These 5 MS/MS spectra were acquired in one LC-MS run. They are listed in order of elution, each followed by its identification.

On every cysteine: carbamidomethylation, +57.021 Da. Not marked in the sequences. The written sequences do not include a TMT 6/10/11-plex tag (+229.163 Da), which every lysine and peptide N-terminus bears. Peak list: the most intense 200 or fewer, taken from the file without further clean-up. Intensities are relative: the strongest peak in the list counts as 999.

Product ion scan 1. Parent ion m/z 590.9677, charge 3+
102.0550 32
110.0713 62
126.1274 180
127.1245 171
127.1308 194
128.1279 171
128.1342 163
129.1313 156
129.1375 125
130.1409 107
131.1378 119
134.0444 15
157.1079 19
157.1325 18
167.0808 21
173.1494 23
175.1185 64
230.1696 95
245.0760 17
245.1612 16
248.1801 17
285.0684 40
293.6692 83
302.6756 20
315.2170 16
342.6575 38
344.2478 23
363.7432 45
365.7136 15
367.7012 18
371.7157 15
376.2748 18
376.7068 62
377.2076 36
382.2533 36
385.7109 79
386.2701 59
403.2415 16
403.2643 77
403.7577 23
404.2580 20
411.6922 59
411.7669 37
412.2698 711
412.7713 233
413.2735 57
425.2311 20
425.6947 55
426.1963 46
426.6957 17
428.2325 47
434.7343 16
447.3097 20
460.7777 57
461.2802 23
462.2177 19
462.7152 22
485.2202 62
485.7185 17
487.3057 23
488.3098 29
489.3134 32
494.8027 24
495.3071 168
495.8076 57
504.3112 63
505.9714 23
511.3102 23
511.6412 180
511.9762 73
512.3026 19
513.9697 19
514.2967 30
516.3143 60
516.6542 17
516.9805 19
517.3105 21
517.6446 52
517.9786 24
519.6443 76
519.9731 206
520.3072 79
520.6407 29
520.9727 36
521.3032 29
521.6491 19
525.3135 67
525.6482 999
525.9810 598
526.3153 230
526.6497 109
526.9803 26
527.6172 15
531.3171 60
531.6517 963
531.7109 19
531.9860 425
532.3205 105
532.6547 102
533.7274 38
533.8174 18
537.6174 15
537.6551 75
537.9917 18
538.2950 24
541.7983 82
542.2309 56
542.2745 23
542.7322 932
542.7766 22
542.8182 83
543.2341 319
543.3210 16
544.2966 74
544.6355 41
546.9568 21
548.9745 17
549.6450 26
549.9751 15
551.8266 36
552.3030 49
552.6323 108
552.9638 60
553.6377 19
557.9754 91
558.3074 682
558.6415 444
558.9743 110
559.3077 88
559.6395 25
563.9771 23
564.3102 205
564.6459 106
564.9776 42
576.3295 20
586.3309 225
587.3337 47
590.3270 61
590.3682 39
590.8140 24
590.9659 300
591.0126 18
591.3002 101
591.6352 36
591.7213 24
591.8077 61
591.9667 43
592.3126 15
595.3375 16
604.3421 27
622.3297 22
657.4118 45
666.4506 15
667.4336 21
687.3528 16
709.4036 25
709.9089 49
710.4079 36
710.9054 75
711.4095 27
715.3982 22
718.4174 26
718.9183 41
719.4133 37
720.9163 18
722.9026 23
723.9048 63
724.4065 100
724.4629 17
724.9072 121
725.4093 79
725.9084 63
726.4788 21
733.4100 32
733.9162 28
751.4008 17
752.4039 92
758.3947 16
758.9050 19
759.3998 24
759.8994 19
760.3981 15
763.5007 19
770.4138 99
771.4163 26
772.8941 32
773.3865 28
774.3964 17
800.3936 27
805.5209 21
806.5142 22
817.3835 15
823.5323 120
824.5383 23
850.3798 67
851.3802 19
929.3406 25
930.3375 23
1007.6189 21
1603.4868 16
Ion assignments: 175.1185 -> y1 | 315.2170 -> y3^2 | 726.4788 -> y4 | 363.7432 -> y4^2 | 823.5323 -> y5 | 412.2698 -> y5^2 | 544.2966 -> y7^2 | 386.2701 -> b1 | 517.3105 -> b2 | 342.6575 -> b3^2 | 157.1079 -> y1-H2O | 403.7577 -> y5-NH3^2 | 495.3071 -> y7-H3PO4^2 | 586.3309 -> b3-H3PO4 | 293.6692 -> b3-H3PO4^2 | 850.3798 -> b5-H3PO4 | 425.6947 -> b5-H3PO4^2 | 489.3134 -> a2 | 558.3074 -> prec-H3PO4^3 | 590.9659 -> prec^3 | 230.1696 -> cleaved tag | 126.1274 -> reporter | 127.1245 -> reporter | 127.1308 -> reporter | 128.1279 -> reporter | 128.1342 -> reporter | 129.1313 -> reporter | 129.1375 -> reporter | 130.1409 -> reporter | 131.1378 -> reporter | 404.2580 -> y5-NH3^2+i | 412.7713 -> y5^2+i | 413.2735 -> y5^2+2i | 426.1963 -> b5-H3PO4^2+i | 426.6957 -> b5-H3PO4^2+2i | 495.8076 -> y7-H3PO4^2+i | 558.6415 -> prec-H3PO4^3+i | 558.9743 -> prec-H3PO4^3+2i | 559.3077 -> prec-H3PO4^3+3i | 587.3337 -> b3-H3PO4+i | 591.3002 -> prec^3+i | 591.6352 -> prec^3+2i | 591.9667 -> prec^3+3i | 824.5383 -> y5+i | 851.3802 -> b5-H3PO4+i
Candidates:
  RMS[+79.9663]PS[+79.9663]PPPKR (prob. 99%)

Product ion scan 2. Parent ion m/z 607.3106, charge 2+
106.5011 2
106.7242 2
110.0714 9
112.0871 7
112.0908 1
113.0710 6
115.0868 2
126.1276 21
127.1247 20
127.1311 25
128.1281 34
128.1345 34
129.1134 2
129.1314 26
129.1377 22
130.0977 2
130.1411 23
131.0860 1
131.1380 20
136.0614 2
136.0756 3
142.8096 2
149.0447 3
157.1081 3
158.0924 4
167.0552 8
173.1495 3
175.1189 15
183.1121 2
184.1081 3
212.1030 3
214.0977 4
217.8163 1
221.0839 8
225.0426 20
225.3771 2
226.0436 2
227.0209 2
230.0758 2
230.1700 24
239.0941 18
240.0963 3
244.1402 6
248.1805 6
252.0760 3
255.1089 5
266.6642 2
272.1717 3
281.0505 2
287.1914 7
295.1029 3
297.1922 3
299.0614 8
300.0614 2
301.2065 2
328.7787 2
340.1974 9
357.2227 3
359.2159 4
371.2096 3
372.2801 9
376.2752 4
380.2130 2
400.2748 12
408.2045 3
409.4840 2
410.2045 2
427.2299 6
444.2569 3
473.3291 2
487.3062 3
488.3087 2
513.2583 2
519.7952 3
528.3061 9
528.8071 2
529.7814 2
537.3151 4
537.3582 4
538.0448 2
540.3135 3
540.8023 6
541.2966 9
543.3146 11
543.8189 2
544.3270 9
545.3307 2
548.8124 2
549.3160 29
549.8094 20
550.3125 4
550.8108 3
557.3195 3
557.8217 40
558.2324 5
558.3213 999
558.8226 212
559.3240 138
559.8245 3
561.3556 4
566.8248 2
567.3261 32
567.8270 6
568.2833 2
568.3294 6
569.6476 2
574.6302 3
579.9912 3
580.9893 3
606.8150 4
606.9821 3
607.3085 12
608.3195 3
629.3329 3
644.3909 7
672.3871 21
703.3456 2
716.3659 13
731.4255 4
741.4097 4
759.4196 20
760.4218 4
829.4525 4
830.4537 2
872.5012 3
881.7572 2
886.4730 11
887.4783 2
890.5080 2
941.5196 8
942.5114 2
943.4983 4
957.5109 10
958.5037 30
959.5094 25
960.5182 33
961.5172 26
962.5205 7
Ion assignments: 175.1189 -> y1 | 287.1914 -> b1 | 400.2748 -> b2 | 487.3062 -> b3 | 544.3270 -> b4 | 672.3871 -> b5 | 759.4196 -> b6 | 872.5012 -> b7 | 157.1081 -> y1-H2O | 158.0924 -> y1-NH3 | 244.1402 -> y2-H3PO4 | 357.2227 -> y3-H3PO4 | 444.2569 -> y4-H3PO4 | 629.3329 -> y6-H3PO4 | 716.3659 -> y7-H3PO4 | 829.4525 -> y8-H3PO4 | 741.4097 -> b6-H2O | 941.5196 -> b8-H3PO4 | 372.2801 -> a2 | 644.3909 -> a5 | 731.4255 -> a6 | 558.3213 -> prec-H3PO4^2 | 607.3085 -> prec^2 | 112.0871 -> Imm-R-NH3 | 129.1134 -> Imm-R | 230.1700 -> cleaved tag | 126.1276 -> reporter | 127.1247 -> reporter | 127.1311 -> reporter | 128.1281 -> reporter | 128.1345 -> reporter | 129.1314 -> reporter | 129.1377 -> reporter | 130.1411 -> reporter | 131.1380 -> reporter | 488.3087 -> b3+i | 545.3307 -> b4+i | 558.8226 -> prec-H3PO4^2+i | 559.3240 -> prec-H3PO4^2+2i | 559.8245 -> prec-H3PO4^2+3i | 760.4218 -> b6+i | 830.4537 -> y8-H3PO4+i
Candidates:
  GISGQSLS[+79.9663]R (prob. 95%)

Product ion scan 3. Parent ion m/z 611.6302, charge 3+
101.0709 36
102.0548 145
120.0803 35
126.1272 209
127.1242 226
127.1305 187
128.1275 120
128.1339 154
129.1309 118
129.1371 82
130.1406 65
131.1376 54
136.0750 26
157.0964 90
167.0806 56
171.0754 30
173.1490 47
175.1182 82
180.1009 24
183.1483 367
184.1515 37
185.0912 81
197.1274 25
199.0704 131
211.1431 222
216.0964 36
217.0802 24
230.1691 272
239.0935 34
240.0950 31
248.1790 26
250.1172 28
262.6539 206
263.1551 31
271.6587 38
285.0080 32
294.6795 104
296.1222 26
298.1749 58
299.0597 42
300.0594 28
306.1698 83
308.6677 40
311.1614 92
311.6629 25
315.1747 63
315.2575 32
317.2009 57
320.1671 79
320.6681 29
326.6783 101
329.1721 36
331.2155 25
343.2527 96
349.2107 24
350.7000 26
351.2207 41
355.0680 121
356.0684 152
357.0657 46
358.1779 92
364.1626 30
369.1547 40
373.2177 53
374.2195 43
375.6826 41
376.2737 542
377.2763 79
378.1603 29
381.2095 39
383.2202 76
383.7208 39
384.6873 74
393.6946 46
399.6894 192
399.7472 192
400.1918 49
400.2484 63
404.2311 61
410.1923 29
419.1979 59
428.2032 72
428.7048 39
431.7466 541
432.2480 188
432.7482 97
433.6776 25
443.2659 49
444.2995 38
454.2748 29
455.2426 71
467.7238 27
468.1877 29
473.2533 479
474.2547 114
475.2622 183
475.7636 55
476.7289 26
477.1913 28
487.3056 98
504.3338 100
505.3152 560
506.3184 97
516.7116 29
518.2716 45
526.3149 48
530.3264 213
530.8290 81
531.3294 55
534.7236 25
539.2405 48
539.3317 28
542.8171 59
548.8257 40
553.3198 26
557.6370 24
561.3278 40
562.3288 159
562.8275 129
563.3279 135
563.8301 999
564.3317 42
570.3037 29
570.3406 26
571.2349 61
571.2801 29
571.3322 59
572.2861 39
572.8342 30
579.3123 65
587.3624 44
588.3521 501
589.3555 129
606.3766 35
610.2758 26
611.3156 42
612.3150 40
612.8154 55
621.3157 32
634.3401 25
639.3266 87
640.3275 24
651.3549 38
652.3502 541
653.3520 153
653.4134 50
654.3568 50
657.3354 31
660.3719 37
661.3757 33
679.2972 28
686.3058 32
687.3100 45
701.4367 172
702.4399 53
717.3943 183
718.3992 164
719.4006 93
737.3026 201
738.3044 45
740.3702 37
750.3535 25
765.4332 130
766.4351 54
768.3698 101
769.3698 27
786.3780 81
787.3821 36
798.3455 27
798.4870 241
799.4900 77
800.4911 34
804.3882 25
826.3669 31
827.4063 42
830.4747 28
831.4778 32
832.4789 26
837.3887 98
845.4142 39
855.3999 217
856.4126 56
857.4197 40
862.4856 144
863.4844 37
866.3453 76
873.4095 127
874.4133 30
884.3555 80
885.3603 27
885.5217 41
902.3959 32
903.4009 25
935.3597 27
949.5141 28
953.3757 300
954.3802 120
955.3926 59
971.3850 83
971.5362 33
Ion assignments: 376.2737 -> y1 | 505.3152 -> y2 | 652.3502 -> y3 | 326.6783 -> y3^2 | 765.4332 -> y4 | 383.2202 -> y4^2 | 862.4856 -> y5 | 431.7466 -> y5^2 | 949.5141 -> y6 | 475.2622 -> y6^2 | 317.2009 -> b1 | 404.2311 -> b2 | 571.2349 -> b3 | 884.3555 -> b6 | 971.3850 -> b7 | 487.3056 -> y2-H2O | 588.3521 -> y3-CH4SO | 634.3401 -> y3-H2O | 294.6795 -> y3-CH4SO^2 | 701.4367 -> y4-CH4SO | 351.2207 -> y4-CH4SO^2 | 798.4870 -> y5-CH4SO | 399.7472 -> y5-CH4SO^2 | 885.5217 -> y6-CH4SO | 443.2659 -> y6-CH4SO^2 | 473.2533 -> b3-H3PO4 | 570.3037 -> b4-H3PO4 | 657.3354 -> b5-H3PO4 | 737.3026 -> b5-H2O | 786.3780 -> b6-H3PO4 | 866.3453 -> b6-H2O | 873.4095 -> b7-H3PO4 | 953.3757 -> b7-H2O | 298.1749 -> internal-SPL | 358.1779 -> internal-PLM[+15.9949] | 102.0548 -> Imm-E | 230.1691 -> cleaved tag | 126.1272 -> reporter | 127.1242 -> reporter | 127.1305 -> reporter | 128.1275 -> reporter | 128.1339 -> reporter | 129.1309 -> reporter | 129.1371 -> reporter | 130.1406 -> reporter | 131.1376 -> reporter | 377.2763 -> y1+i | 383.7208 -> y4^2+i | 400.2484 -> y5-CH4SO^2+i | 432.2480 -> y5^2+i | 432.7482 -> y5^2+2i | 474.2547 -> b3-H3PO4+i | 475.7636 -> y6^2+i | 506.3184 -> y2+i | 589.3555 -> y3-CH4SO+i | 653.3520 -> y3+i | 654.3568 -> y3+2i | 702.4399 -> y4-CH4SO+i | 738.3044 -> b5-H2O+i | 766.4351 -> y4+i | 787.3821 -> b6-H3PO4+i | 799.4900 -> y5-CH4SO+i | 800.4911 -> y5-CH4SO+2i | 863.4844 -> y5+i | 874.4133 -> b7-H3PO4+i | 885.3603 -> b6+i | 954.3802 -> b7-H2O+i
Candidates:
  SSS[+79.9663]PSESPLM[+15.9949]EK (prob. 98%)

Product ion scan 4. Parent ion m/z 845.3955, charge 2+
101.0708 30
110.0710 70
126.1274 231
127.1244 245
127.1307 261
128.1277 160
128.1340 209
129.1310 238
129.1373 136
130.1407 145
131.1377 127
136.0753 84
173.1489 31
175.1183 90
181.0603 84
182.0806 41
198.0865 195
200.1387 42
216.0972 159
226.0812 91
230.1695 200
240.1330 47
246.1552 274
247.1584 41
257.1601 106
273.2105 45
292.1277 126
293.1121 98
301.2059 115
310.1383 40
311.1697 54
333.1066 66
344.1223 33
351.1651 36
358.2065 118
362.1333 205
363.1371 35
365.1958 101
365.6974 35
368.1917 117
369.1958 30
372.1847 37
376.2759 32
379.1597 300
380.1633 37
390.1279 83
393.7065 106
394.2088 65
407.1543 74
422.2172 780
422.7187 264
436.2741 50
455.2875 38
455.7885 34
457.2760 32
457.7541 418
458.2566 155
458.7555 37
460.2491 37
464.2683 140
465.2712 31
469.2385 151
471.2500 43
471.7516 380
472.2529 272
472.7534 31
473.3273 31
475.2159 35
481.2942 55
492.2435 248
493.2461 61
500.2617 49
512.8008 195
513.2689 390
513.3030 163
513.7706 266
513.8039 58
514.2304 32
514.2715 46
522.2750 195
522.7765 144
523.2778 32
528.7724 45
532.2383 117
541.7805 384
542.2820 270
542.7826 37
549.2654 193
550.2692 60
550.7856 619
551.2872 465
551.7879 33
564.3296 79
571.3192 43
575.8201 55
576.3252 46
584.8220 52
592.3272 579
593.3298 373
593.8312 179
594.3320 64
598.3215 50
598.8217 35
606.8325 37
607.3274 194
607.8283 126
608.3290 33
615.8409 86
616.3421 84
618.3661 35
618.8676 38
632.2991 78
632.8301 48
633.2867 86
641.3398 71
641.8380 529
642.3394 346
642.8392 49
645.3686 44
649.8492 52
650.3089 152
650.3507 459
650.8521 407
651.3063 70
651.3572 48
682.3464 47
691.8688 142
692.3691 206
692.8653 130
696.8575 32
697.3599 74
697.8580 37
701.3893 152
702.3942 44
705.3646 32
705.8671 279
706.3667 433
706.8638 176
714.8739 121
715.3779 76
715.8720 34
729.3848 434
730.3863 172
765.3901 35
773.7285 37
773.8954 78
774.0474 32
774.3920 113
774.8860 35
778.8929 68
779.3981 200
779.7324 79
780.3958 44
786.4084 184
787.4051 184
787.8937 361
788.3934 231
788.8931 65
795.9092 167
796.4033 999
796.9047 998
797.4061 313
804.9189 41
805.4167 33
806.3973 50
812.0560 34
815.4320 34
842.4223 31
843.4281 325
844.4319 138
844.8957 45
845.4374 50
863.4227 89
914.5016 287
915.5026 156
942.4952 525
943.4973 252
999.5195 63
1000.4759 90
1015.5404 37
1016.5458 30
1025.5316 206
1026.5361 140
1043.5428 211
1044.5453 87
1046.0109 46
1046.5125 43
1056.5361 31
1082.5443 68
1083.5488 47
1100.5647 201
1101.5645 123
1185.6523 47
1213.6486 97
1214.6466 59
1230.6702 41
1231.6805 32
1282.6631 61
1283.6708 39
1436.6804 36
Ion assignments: 182.0806 -> y1 | 310.1383 -> y2 | 301.2059 -> b1 | 464.2683 -> b2 | 592.3272 -> b3 | 729.3848 -> b4 | 786.4084 -> b5 | 843.4281 -> b6 | 422.2172 -> b6^2 | 942.4952 -> b7 | 471.7516 -> b7^2 | 1043.5428 -> b8 | 522.2750 -> b8^2 | 1100.5647 -> b9 | 550.7856 -> b9^2 | 1213.6486 -> b10 | 607.3274 -> b10^2 | 292.1277 -> y2-H2O | 293.1121 -> y2-NH3 | 379.1597 -> y3-H3PO4 | 492.2435 -> y4-H3PO4 | 549.2654 -> y5-H3PO4 | 650.3089 -> y6-H3PO4 | 806.3973 -> y8-H3PO4 | 863.4227 -> y9-H3PO4 | 1000.4759 -> y10-H3PO4 | 1025.5316 -> b8-H2O | 513.2689 -> b8-H2O^2 | 1082.5443 -> b9-H2O | 541.7805 -> b9-H2O^2 | 598.3215 -> b10-H2O^2 | 1282.6631 -> b11-H3PO4 | 641.8380 -> b11-H3PO4^2 | 705.8671 -> b12-H3PO4^2 | 273.2105 -> a1 | 436.2741 -> a2 | 564.3296 -> a3 | 701.3893 -> a4 | 815.4320 -> a6 | 914.5016 -> a7 | 1185.6523 -> a10 | 796.4033 -> prec-H3PO4^2 | 380.1633 -> internal-QHGG | 101.0708 -> Imm-Q | 110.0710 -> Imm-H | 136.0753 -> Imm-Y | 230.1695 -> cleaved tag | 126.1274 -> reporter | 127.1244 -> reporter | 127.1307 -> reporter | 128.1277 -> reporter | 128.1340 -> reporter | 129.1310 -> reporter | 129.1373 -> reporter | 130.1407 -> reporter | 131.1377 -> reporter | 422.7187 -> b6^2+i | 465.2712 -> b2+i | 472.2529 -> b7^2+i | 472.7534 -> b7^2+2i | 493.2461 -> y4-H3PO4+i | 513.7706 -> b8-H2O^2+i | 514.2715 -> b8-H2O^2+2i | 522.7765 -> b8^2+i | 523.2778 -> b8^2+2i | 542.2820 -> b9-H2O^2+i | 542.7826 -> b9-H2O^2+2i | 550.2692 -> y5-H3PO4+i | 551.2872 -> b9^2+i | 551.7879 -> b9^2+2i | 593.3298 -> b3+i | 594.3320 -> b3+2i | 598.8217 -> b10-H2O^2+i | 607.8283 -> b10^2+i | 608.3290 -> b10^2+2i | 642.3394 -> b11-H3PO4^2+i | 642.8392 -> b11-H3PO4^2+2i | 651.3063 -> y6-H3PO4+i | 702.3942 -> a4+i | 706.3667 -> b12-H3PO4^2+i | 706.8638 -> b12-H3PO4^2+2i | 730.3863 -> b4+i | 787.4051 -> b5+i | 796.9047 -> prec-H3PO4^2+i | 797.4061 -> prec-H3PO4^2+2i | 844.4319 -> b6+i | 845.4374 -> b6+2i | 915.5026 -> a7+i | 943.4973 -> b7+i | 1026.5361 -> b8-H2O+i | 1044.5453 -> b8+i | 1083.5488 -> b9-H2O+i | 1101.5645 -> b9+i | 1214.6466 -> b10+i | 1283.6708 -> b11-H3PO4+i
Candidates:
  AYQHGGVTGLS[+79.9663]QY (prob. 99%)

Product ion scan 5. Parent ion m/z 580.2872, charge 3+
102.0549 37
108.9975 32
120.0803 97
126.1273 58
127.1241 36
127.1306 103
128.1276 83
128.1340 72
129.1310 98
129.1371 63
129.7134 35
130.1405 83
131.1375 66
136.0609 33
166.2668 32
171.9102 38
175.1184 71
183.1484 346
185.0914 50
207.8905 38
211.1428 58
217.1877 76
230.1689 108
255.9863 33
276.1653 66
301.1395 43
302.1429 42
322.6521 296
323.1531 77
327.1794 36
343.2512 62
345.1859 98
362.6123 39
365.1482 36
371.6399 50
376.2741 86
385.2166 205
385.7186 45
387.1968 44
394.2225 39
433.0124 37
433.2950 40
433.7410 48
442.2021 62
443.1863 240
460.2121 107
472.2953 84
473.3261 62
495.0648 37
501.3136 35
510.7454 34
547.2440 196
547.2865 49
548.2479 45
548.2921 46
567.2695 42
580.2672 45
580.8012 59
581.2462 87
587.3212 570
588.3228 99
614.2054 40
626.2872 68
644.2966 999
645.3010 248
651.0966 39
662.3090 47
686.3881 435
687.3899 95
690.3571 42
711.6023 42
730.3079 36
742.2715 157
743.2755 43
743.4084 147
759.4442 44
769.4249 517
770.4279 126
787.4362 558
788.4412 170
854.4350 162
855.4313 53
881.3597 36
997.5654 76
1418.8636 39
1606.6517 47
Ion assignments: 175.1184 -> y1 | 276.1653 -> y2 | 742.2715 -> y6 | 371.6399 -> y6^2 | 343.2512 -> b1 | 472.2953 -> b2 | 587.3212 -> b3 | 686.3881 -> b4 | 787.4362 -> b5 | 997.5654 -> b7 | 345.1859 -> y3-H3PO4 | 460.2121 -> y4-H3PO4 | 547.2440 -> y5-H3PO4 | 644.2966 -> y6-H3PO4 | 322.6521 -> y6-H3PO4^2 | 854.4350 -> y8-H3PO4 | 769.4249 -> b5-H2O | 759.4442 -> a5 | 183.1484 -> internal-PI-CO | 185.0914 -> internal-PS | 211.1428 -> internal-PI | 102.0549 -> Imm-E | 230.1689 -> cleaved tag | 126.1273 -> reporter | 127.1241 -> reporter | 127.1306 -> reporter | 128.1276 -> reporter | 128.1340 -> reporter | 129.1310 -> reporter | 129.1371 -> reporter | 130.1405 -> reporter | 131.1375 -> reporter | 323.1531 -> y6-H3PO4^2+i | 548.2479 -> y5-H3PO4+i | 588.3228 -> b3+i | 645.3010 -> y6-H3PO4+i | 687.3899 -> b4+i | 743.2755 -> y6+i | 770.4279 -> b5-H2O+i | 788.4412 -> b5+i | 855.4313 -> y8-H3PO4+i
Candidates:
  IEDVTPIPSDS[+79.9663]TR (prob. 95%)

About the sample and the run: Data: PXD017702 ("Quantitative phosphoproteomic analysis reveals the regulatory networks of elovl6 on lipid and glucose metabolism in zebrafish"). The sample analysed here came from Danio rerio. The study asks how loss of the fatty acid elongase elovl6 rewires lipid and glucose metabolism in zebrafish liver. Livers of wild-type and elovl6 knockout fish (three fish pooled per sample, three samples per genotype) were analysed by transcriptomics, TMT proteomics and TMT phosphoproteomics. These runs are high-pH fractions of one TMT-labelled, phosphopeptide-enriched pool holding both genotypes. Sample details: material: liver; extract: IMAC phosphopeptide enrichment; tmt mix: wild type and elovl6 knockout livers. Digested with trypsin. Spectra were recorded on Q Exactive Plus using HCD fragmentation.